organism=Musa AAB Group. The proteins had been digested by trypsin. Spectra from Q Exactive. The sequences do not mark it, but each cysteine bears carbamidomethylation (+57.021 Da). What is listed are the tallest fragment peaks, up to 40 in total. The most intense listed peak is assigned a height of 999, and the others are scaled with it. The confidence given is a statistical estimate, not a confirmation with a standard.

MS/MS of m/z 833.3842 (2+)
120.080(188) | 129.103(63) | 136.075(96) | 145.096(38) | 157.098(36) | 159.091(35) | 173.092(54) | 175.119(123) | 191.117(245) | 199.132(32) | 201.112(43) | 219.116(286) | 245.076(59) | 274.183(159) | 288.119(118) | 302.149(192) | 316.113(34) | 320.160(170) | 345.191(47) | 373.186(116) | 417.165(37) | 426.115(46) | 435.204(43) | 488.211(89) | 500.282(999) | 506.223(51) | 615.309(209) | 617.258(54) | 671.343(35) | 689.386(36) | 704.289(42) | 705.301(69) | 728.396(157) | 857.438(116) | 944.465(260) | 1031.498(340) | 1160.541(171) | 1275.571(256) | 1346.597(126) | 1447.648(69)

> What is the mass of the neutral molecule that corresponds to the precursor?
1664.754 Da, obtained as 2 × (m/z − 1.00728).

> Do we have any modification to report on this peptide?
The answer is no.

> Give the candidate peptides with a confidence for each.
1. AFTADESSELDPEVR [99%]

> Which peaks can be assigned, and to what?
F immonium at 120.080, int. TA-CO at 145.096, int. TA at 173.092, y1 at 175.119, a2 at 191.117, b2 at 219.116, int. DE at 245.076, y2 at 274.183, int. TAD at 288.119, b3-H2O at 302.149, int. ADE at 316.113, b3 at 320.160, b4-H2O at 373.186, b5-H2O at 488.211, y4 at 500.282, b5 at 506.223, y5 at 615.309, b6-H2O at 617.258, b7-H2O at 704.289, y6 at 728.396, y7 at 857.438, y8 at 944.465, y9 at 1031.498, y10 at 1160.541, y11 at 1275.571, y12 at 1346.597, y13 at 1447.648

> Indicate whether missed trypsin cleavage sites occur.
No missed sites.

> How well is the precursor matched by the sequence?
m/z (calc) = 833.3838; error = +0.5 ppm.